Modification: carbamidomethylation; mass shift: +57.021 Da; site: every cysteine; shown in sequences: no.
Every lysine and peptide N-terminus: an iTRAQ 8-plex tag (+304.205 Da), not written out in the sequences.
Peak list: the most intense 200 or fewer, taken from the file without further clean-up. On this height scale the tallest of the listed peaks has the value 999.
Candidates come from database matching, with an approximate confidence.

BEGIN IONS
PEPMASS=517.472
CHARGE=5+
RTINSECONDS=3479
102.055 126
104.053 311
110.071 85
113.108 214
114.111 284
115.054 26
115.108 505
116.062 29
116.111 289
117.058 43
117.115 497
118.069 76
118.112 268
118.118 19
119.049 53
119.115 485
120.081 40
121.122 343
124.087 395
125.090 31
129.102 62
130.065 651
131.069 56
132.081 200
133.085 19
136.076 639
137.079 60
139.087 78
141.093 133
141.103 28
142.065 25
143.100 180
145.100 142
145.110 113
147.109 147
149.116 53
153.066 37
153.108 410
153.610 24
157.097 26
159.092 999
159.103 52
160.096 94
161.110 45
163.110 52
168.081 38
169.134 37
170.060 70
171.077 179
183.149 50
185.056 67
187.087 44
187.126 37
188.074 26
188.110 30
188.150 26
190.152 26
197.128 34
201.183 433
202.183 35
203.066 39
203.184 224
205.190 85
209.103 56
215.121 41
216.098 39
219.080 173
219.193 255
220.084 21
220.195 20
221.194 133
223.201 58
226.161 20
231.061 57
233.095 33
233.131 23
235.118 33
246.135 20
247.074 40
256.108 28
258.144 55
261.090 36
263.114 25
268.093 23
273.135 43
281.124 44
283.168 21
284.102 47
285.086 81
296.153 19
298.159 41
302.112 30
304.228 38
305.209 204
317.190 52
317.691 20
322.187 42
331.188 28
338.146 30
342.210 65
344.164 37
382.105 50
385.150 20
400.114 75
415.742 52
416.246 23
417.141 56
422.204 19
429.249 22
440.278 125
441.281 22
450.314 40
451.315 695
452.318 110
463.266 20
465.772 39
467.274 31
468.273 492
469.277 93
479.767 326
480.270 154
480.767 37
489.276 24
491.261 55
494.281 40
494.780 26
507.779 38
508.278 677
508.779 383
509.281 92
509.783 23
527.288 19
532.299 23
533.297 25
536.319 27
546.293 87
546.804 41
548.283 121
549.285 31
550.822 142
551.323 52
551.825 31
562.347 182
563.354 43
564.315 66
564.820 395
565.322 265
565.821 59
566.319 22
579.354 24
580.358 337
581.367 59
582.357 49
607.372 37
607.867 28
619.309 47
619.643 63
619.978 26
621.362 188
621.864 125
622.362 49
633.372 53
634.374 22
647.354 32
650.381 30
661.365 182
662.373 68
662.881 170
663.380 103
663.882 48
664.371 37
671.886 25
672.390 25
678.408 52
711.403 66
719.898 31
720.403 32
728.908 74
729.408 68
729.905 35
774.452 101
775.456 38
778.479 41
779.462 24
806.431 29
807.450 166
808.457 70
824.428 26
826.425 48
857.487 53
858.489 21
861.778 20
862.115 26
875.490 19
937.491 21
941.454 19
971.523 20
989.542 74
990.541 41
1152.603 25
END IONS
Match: YPIE(me)HGIITNWDDMEK
Est. probability: 40%
Other contenders: none of these 60%
Peak identities:
mz,ion
159.092,imm W
451.315,y1
508.278,b6^2
136.076,imm Y
115.108,reporter ion
117.115,reporter ion
468.273,b1
119.115,reporter ion
564.820,b7^2
508.779,b6^2 isotope
121.122,reporter ion
580.358,y2
479.767,b5^2
104.053,imm M
116.111,reporter ion
114.111,reporter ion
118.112,reporter ion
565.322,b7^2 isotope
113.108,reporter ion
305.209,whole tag
621.362,b8^2
661.365,int PIE(me)HGI
562.347,y2-H2O
219.080,int DM-CO
662.881,b9-H2O^2
480.270,b5^2 isotope
102.055,imm E
621.864,b8^2 isotope
440.278,a1
548.283,int PIE(me)HG
452.318,y1 isotope
663.380,b9-H2O^2 isotope
160.096,imm W isotope
469.277,b1 isotope
509.281,b6^2 2nd isotope
110.071,imm H
728.908,b10^2
662.373,int PIE(me)HGI isotope
729.408,b10^2 isotope
711.403,y3
137.079,imm Y isotope
565.821,b7^2 2nd isotope
581.367,y2 isotope
231.061,int DD
417.141,int WDD
491.261,int PIE(me)H
678.408,b3
622.362,b8^2 2nd isotope
663.882,b9-H2O^2 2nd isotope
826.425,y4
281.124,int E(me)H
563.354,y2-H2O isotope
247.074,int DM
216.098,int TN
203.066,int DD-CO
480.767,b5^2 2nd isotope
261.090,int ME
729.905,b10^2 2nd isotope
233.095,int ME-CO
720.403,b10-H2O^2 isotope
719.898,b10-H2O^2
549.285,int PIE(me)HG isotope
302.112,int WD
338.146,int E(me)HG
862.115,p^3 isotope
671.886,b9^2
263.114,int E(me)H-H2O
672.390,b9^2 isotope
509.783,b6^2 3rd isotope
566.319,b7^2 3rd isotope
441.281,a1 isotope
220.084,int DM-CO isotope
861.778,p^3
226.161,y1^2
941.454,y5
118.118,reporter ion

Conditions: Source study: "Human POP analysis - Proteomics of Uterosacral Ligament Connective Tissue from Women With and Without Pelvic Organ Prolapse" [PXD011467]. Biological source: Homo sapiens. Conditions of this sample: material: uterosacral ligament connective tissue. Cleaved with trypsin. The instrument was Q Exactive.